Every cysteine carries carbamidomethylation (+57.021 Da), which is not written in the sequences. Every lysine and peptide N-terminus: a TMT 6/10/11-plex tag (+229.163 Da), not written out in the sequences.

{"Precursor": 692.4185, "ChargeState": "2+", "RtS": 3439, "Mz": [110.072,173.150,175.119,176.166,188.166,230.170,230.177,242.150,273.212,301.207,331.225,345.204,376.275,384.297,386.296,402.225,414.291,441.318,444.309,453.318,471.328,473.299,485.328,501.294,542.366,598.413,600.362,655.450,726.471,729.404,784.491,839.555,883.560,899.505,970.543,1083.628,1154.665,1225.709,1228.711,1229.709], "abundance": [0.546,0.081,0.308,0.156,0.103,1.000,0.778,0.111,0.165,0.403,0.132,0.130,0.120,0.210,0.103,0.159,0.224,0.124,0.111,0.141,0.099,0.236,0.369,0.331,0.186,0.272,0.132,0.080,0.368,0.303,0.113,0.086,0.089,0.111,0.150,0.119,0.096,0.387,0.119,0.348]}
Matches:
#1 ALALQLQNQR - 99%
Formula: C57[13C]4H107N18[15N]O17
Calculated monoisotopic mass: 1382.8197 Da
Cleavages seen: 7 of 9
Stretches of unproven order: Q7-Q9
Interpreted peaks:
175.12: y1 +R
899.51: y7
970.54: y8 +A
1083.63: y9 +L
301.21: b1 +A
414.29: b2 +L
485.33: b3 +A
598.41: b4 +L
726.47: b5 +Q
839.56: b6 +L
273.21: a1
386.30: a2
230.17: cleaved tag

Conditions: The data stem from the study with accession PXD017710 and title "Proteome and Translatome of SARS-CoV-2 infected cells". Biological source: Homo sapiens. Sample details: run type: fraction series; material: cells; fraction: 7. Protein digestion was performed with trypsin. The fragmentation method was HCD, and the measurements were made on Q Exactive HF.